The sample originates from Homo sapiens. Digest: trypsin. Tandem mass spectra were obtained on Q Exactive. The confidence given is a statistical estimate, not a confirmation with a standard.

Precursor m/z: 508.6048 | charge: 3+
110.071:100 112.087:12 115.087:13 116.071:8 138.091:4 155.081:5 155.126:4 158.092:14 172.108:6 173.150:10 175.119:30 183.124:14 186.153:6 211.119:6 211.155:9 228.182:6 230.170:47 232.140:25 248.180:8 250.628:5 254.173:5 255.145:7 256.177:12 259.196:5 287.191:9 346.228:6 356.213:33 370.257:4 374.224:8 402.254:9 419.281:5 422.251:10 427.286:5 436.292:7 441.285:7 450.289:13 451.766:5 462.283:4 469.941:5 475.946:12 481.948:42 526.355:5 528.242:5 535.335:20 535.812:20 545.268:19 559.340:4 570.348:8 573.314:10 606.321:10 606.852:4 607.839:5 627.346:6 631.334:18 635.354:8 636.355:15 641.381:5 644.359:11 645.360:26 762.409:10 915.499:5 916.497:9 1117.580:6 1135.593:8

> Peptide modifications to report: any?
Yes. To be listed: a TMT 6/10/11-plex tag on the N-terminus, phosphorylation on S2 and a TMT 6/10/11-plex tag on K5.

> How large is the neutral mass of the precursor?
Neutral mass: 1522.793 Da; formula: (m/z − 1.00728) × 3.

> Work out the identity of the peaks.
175.119: y1 +R
232.140: y2 +G
545.268: y5 +PSE
451.766: y6++ +K(tmt)
535.812: y8++ +PA
287.191: b1 +(tmt)-G
158.092: y1-NH3
528.242: y5-NH3
356.213: b2-H3PO4
441.285: b5-H3PO4++
573.314: b7-H2O++
259.196: a1
475.946: parent-H3PO4+++
526.355: internal-PAK(tmt)
112.087: immonium R-NH3
230.170: whole tag

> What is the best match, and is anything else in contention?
{"(tmt)-GS(ph)PAK(tmt)PSEGR": "firm"}

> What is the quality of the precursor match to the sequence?
Theoretical m/z = 508.6043, thus error = +1.0 ppm.